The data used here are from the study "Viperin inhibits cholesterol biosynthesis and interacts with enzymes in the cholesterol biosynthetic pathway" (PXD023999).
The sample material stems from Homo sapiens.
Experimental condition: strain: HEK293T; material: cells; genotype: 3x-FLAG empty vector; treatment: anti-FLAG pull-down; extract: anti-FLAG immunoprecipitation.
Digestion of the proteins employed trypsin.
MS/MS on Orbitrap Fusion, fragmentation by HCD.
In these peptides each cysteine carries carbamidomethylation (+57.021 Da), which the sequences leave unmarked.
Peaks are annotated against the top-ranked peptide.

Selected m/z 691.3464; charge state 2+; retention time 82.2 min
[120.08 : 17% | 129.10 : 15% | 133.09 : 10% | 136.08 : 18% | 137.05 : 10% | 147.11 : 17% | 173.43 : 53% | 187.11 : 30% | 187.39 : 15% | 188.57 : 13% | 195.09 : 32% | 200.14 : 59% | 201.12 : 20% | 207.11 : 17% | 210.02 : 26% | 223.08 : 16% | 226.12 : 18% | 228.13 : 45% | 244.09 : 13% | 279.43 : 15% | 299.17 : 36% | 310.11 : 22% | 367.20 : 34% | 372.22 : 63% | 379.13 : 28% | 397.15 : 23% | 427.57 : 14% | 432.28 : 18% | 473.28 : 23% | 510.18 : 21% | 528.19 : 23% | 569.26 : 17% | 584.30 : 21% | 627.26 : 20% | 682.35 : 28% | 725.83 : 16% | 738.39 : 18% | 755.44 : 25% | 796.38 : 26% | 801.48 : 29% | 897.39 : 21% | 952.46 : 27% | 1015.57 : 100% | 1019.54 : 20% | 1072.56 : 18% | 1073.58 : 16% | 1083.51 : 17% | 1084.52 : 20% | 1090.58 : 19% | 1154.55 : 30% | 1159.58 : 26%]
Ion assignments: 129.10 is y1-H2O; 147.11 is y1; 200.14 is a2; 228.13 is b2; 299.17 is b3; 569.26 is y5; 682.35 is y6; 796.38 is y7; 952.46 is y9; 1083.51 is y10; 1084.52 is y10+i; 1154.55 is y11
Sequence: NLAMGVNLTSM(ox)SK
Probability correct: 0.99
Modifications: oxidation on M11
Precursor error: +3.0 ppm
Cleavages seen: 7 of 12
Protein: Proliferating cell nuclear antigen (PCNA, P12004)
Species: Homo sapiens
Residues the ladder does not order: N1-L2, G5-V6, T9-S12